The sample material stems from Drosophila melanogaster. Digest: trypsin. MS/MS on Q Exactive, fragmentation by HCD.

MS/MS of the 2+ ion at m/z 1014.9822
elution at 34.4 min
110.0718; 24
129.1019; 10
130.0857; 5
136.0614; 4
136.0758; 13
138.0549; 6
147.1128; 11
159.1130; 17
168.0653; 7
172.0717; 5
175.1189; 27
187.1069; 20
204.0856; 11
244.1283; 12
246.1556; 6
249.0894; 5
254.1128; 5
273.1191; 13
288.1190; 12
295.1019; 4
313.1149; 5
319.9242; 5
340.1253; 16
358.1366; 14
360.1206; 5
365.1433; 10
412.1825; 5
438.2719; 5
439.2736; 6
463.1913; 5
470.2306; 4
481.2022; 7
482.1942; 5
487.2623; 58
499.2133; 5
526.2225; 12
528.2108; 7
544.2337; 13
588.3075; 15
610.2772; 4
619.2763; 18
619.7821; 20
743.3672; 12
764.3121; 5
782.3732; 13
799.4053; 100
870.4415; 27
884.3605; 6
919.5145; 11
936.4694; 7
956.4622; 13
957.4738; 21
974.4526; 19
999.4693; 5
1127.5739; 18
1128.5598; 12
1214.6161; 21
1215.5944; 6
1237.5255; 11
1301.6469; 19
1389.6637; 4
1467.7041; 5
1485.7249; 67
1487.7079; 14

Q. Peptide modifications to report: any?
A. No modifications to list.

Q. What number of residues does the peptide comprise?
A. The peptide has 21 residues.

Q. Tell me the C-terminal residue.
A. Arginine (R)

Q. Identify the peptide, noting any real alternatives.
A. SVEGGNPSSSIGSAPNTPQSR
How sure: 99%

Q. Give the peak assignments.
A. 159.1130 is a2; 172.0717 is int GN; 175.1189 is y1; 187.1069 is b2; 358.1366 is int EGGN; 412.1825 is b5-H2O; 470.2306 is y4-NH3; 487.2623 is y4; 526.2225 is b6-H2O; 544.2337 is b6; 588.3075 is y5; 743.3672 is y15++; 782.3732 is y7-NH3; 799.4053 is y7; 870.4415 is y8; 957.4738 is y9; 1127.5739 is y11; 1214.6161 is y12; 1301.6469 is y13; 1467.7041 is y15-H2O; 1485.7249 is y15